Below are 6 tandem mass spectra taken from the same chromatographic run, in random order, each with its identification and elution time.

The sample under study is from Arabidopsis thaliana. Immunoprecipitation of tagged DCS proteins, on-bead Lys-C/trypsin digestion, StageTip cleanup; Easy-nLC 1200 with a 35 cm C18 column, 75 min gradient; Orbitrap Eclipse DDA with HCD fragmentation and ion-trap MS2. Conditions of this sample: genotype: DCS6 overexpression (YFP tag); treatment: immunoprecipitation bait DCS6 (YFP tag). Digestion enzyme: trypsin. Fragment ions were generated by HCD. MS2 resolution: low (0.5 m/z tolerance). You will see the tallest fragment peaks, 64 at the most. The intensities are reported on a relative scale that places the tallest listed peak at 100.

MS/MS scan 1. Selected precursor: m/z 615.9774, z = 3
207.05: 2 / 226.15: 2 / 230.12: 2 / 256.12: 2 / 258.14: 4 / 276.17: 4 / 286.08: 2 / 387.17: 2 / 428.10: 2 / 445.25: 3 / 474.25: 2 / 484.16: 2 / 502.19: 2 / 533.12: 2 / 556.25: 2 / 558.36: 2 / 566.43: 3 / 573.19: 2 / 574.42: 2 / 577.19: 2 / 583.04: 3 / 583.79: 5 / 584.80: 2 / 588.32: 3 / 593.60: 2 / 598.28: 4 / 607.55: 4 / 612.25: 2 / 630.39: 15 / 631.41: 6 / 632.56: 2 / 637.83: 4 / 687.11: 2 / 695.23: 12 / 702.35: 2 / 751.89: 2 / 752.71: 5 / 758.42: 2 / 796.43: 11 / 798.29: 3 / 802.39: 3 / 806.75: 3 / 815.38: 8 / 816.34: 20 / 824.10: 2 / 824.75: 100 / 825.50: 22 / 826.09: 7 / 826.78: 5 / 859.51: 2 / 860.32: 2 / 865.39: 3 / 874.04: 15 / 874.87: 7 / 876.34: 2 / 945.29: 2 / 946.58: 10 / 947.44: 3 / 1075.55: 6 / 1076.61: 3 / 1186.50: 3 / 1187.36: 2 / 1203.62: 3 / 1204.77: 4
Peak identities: 824.75 y15++; 630.39 y5+; 874.04 y16++; 695.23 y12++; 946.58 y8+; 815.38 y15-H2O++; 631.41 y5+ isotope; 1075.55 y9+; 276.17 y2+; 637.83 y11++; 947.44 y8+ isotope; 1203.62 y10+; 1076.61 y9+ isotope; 758.42 y6+
Peptide: VVGSDNAQESTKPKEEK
Probability: 0.99
Recorded at 18.2 min

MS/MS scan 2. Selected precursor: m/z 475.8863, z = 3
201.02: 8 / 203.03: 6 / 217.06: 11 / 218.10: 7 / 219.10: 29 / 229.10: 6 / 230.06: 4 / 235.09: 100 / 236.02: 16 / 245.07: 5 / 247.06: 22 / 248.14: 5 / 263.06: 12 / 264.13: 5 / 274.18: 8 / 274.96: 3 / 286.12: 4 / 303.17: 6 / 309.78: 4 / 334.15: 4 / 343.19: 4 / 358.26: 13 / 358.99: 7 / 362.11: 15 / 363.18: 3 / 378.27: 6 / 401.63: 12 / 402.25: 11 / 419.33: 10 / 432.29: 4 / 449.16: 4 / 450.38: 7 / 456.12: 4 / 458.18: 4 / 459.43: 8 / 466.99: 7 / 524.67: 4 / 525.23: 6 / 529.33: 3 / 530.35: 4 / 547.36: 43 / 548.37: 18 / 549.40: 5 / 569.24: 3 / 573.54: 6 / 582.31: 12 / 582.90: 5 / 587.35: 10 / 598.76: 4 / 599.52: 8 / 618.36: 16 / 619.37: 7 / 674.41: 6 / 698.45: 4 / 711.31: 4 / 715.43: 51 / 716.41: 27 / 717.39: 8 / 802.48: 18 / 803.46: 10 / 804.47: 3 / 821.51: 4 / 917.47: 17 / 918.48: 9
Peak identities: 235.09 a2+; 715.43 y6+; 547.36 y4+; 716.41 y6+ isotope; 548.37 y4+ isotope; 802.48 y7+; 917.47 y8+; 618.36 y5+; 358.26 y6++; 401.63 y7++; 582.31 y10++; 263.06 b2+; 803.46 y7+ isotope; 918.48 y8+ isotope; 274.18 y4++; 459.43 y8++; 619.37 y5+ isotope; 378.27 b3+; 303.17 y2+; 245.07 b2-H2O+; 530.35 y4-NH3+; 711.31 b6+; 432.29 y3-H2O+; 529.33 y4-H2O+
Peptide: DFDMDSPAPFRK
Probability: 0.99
Recorded at 49.3 min

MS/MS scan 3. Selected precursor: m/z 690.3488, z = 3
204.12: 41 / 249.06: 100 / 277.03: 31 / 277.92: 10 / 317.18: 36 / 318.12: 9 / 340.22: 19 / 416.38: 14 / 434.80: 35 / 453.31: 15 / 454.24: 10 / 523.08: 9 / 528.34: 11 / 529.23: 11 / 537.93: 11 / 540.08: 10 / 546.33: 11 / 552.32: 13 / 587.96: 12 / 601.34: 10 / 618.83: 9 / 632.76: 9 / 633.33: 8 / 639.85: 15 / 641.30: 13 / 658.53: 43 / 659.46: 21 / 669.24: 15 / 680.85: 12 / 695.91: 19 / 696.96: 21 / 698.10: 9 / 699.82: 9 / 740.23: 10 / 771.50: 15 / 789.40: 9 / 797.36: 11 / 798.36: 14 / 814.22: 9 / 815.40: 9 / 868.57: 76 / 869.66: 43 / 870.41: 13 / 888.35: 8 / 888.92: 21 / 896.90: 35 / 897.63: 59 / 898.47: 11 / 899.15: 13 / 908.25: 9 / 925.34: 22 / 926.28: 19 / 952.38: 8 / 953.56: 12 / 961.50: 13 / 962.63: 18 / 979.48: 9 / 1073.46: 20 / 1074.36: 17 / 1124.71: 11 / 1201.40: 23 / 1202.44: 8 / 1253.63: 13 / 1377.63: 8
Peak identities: 249.06 a2+; 868.57 y8+; 869.66 y8+ isotope; 658.53 y6+; 204.12 y2+; 317.18 y3+; 896.90 y15++; 434.80 y8++; 277.03 b2+; 1201.40 b9+; 659.46 y6+ isotope; 1073.46 b8+; 695.91 y12++; 1074.36 b8+ isotope; 771.50 y7+; 798.36 b6-H2O+; 416.38 y4+; 1253.63 y11+; 961.50 y16++; 528.34 b8-H2O++; 1124.71 y10+; 601.34 b9++; 789.40 y13++; 1202.44 b9+ isotope
Peptide: FEDTWHEQQPIELVLGK
Probability: 0.99
Recorded at 66.3 min

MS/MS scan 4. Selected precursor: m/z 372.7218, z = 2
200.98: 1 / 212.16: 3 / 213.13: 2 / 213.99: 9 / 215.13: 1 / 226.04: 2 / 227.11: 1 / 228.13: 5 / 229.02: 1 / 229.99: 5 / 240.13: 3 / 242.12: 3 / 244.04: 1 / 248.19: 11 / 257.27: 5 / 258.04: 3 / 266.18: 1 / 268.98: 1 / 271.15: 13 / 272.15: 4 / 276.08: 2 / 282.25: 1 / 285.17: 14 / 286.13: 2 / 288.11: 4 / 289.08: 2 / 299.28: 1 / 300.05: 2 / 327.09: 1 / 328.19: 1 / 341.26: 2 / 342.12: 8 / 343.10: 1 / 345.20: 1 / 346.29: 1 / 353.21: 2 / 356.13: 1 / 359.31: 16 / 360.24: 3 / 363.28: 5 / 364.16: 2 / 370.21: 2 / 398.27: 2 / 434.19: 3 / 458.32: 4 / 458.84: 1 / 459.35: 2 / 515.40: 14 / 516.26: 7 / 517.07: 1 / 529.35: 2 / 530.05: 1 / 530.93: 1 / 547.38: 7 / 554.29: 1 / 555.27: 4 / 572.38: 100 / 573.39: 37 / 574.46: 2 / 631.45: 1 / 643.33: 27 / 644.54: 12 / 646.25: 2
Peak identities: 572.38 y6+; 573.39 y6+ isotope; 643.33 y7+; 359.31 y3+; 515.40 y5+; 271.15 y2-NH3+; 342.12 y3-NH3+; 288.11 y2+; 555.27 y6-NH3+; 458.32 y4+; 360.24 y3+ isotope; 212.16 b3-H2O+
Peptide: TAGGVALR
Probability: 0.99
Recorded at 26.4 min

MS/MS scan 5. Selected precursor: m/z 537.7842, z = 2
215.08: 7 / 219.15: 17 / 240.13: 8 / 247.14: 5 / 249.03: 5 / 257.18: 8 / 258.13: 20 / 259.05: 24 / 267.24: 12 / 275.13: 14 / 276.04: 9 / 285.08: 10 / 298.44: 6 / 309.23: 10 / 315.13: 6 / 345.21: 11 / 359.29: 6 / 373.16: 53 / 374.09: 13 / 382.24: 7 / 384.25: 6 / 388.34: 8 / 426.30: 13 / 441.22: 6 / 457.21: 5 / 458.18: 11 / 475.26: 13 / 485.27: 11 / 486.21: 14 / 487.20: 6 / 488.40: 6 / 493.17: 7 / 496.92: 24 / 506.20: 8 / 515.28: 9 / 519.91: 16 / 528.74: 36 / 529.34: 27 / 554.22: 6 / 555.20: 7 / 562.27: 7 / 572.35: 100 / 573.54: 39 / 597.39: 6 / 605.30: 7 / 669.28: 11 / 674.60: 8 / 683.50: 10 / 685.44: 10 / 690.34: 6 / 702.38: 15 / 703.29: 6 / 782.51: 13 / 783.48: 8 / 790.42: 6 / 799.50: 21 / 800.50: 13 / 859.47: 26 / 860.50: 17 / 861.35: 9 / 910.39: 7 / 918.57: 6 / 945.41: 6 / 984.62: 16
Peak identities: 572.35 y5+; 373.16 b3-NH3+; 573.54 y5+ isotope; 528.74 parent-H2O++; 259.05 b2-NH3+; 799.50 y7+; 258.13 b2-H2O+ or y2-NH3+; 275.13 y2+; 486.21 b4-NH3+; 374.09 b3-NH3+ isotope; 782.51 y7-NH3+ or b7-H2O+; 475.26 y4+; 485.27 b4-H2O+; 669.28 b6-H2O+; 685.44 y6+; 257.18 y2-H2O+; 388.34 y3+; 910.39 b8-H2O+; 457.21 y4-H2O+
Peptide: QM(ox)NLPSLQK
Probability: 0.99
Recorded at 35.9 min

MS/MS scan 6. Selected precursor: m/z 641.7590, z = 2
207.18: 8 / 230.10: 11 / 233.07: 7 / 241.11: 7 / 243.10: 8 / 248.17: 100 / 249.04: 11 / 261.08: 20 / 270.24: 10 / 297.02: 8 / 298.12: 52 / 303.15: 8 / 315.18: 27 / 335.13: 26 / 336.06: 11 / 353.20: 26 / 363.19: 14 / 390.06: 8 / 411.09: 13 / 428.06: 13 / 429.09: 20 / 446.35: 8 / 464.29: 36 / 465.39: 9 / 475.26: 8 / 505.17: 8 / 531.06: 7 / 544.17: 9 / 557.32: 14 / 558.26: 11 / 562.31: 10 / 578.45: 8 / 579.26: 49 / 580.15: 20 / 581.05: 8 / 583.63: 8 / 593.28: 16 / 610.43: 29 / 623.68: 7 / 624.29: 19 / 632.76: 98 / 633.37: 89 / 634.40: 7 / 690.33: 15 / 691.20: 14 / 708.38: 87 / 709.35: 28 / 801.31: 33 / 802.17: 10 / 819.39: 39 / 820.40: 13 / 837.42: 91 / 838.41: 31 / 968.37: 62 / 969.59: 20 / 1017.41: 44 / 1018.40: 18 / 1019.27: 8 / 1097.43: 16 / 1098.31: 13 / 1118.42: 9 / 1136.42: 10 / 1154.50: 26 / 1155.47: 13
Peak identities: 248.17 y2+; 632.76 parent-H2O++; 837.42 y7+; 708.38 y6+; 968.37 y8+; 298.12 b3-NH3+; 579.26 y5+; 1017.41 b9-H2O+; 819.39 b7+; 464.29 y4+; 801.31 b7-H2O+; 838.41 y7+ isotope; 709.35 y6+ isotope; 315.18 b3+; 1154.50 y10+; 580.15 y5+ isotope; 1097.43 y9+; 690.33 y6-H2O+; 557.32 b5-H2O+; 363.19 y3+; 1098.31 y9+ isotope; 1155.47 y10+ isotope; 562.31 y5-NH3+; 1136.42 b10+; 802.17 b7-H2O+ isotope; 1118.42 b10-H2O+; 465.39 y4+ isotope; 446.35 b4+ or y4-H2O+
Peptide: QGEMEEDTDTK
Probability: 0.99
Recorded at 21.3 min